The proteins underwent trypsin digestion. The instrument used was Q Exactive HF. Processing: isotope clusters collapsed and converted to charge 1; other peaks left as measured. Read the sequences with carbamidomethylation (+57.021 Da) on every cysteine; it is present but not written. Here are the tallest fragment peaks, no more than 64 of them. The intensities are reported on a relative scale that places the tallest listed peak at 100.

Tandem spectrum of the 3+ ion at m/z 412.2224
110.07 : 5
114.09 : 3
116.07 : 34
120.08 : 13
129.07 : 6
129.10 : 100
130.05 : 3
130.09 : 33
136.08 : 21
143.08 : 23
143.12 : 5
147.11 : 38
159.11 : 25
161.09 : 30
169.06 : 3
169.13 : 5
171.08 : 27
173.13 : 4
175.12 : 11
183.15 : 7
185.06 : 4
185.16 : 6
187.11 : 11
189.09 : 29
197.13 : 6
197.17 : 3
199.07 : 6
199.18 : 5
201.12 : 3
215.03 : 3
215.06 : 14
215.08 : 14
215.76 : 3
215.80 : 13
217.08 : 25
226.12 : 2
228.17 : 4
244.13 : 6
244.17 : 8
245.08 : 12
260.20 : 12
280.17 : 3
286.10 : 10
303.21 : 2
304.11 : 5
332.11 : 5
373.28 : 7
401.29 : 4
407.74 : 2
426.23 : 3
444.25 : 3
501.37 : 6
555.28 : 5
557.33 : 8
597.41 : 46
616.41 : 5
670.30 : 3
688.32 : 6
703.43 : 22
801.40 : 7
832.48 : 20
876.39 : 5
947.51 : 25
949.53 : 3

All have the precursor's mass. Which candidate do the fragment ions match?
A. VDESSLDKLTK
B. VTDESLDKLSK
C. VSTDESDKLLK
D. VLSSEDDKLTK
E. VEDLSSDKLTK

C, peptide VSTDESDKLLK. Count the b and y ions that match: 1 for A, 3 for B, 9 for C, 1 for D and 1 for E.

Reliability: 0.99
Fragment matches: 129.10 y1-H2O; 130.09 y1-NH3; 147.11 y1; 159.11 a2; 187.11 b2; 260.20 y2; 286.10 int(STD-H2O); 304.11 int(STD); 332.11 int(DES); 373.28 y3; 407.74 y7-H2O²⁺; 444.25 int(SDKL); 501.37 y4; 616.41 y5; 703.43 y6; 832.48 y7; 947.51 y8